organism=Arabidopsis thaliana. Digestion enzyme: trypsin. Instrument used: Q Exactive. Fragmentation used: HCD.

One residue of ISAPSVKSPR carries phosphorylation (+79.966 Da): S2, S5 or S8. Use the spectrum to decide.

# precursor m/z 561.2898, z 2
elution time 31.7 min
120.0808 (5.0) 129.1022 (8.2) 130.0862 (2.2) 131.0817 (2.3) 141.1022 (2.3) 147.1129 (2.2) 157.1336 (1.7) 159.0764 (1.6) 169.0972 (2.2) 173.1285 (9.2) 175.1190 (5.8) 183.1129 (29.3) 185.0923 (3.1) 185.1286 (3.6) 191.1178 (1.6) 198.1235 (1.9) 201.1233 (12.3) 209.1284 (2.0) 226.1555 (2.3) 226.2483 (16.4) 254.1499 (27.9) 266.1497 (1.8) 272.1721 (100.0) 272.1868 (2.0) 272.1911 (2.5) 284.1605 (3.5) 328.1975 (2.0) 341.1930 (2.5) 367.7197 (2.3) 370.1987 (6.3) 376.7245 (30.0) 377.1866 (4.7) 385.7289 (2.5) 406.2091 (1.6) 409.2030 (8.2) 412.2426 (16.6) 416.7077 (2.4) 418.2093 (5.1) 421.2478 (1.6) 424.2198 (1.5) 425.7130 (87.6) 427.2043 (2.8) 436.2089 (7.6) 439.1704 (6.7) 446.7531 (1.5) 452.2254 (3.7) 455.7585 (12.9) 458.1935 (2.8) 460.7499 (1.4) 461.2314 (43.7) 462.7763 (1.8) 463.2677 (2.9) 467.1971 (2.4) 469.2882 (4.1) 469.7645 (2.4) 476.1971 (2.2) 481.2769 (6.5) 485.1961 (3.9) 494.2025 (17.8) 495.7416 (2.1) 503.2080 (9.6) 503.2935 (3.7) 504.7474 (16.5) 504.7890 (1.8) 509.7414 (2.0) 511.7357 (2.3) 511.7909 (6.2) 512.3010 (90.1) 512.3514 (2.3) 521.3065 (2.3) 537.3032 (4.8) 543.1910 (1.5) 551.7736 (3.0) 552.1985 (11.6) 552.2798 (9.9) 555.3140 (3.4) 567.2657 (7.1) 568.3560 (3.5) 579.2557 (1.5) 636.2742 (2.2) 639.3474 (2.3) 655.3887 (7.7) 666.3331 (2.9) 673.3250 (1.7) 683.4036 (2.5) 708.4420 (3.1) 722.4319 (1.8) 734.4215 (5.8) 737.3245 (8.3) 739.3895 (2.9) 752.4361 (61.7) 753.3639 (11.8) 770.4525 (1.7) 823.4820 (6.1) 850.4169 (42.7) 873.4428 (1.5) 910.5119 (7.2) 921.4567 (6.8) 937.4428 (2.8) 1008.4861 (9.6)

The modification is located at S8, i.e. ISAPSVKS(+79.97)PR. ion(s): y3 at 439.1704, b6 at 555.3140 and y4 at 567.2657 | fits: S8 | does not fit: S5. The site that agrees with b2 at 201.1233, y8^2 at 461.2314 and y6 at 753.3639 is S8 and not S2.

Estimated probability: 0.99
Ion assignments: internal SA-CO at 131.0817; internal AP-CO at 141.1022; internal SA at 159.0764; internal AP at 169.0972; a2 at 173.1285; y1 at 175.1190; b2-H2O at 183.1129; internal PS at 185.0923; b2 at 201.1233; b3-H2O at 254.1499; internal PSV-H2O at 266.1497; y2 at 272.1721; internal PSV at 284.1605; y6-H3PO4^2 at 328.1975; y3-H3PO4 at 341.1930; y6^2 at 377.1866; y8-H3PO4^2 at 412.2426; y3 at 439.1704; y8-H2O^2 at 452.2254; y9-H3PO4^2 at 455.7585; y8^2 at 461.2314; y4-H3PO4 at 469.2882; y9-H2O^2 at 495.7416; y9^2 at 504.7474; prec-H3PO4^2 at 512.3010; b6-H2O at 537.3032; prec-H2O^2 at 552.2798; b6 at 555.3140; y4 at 567.2657; y5-H3PO4 at 568.3560; internal PSVKS(+79.97) at 579.2557; y6-H3PO4 at 655.3887; y5 at 666.3331; b7 at 683.4036; b8-H3PO4 at 752.4361; y6 at 753.3639; y8-H3PO4 at 823.4820; y9-H3PO4 at 910.5119; y8 at 921.4567; y9 at 1008.4861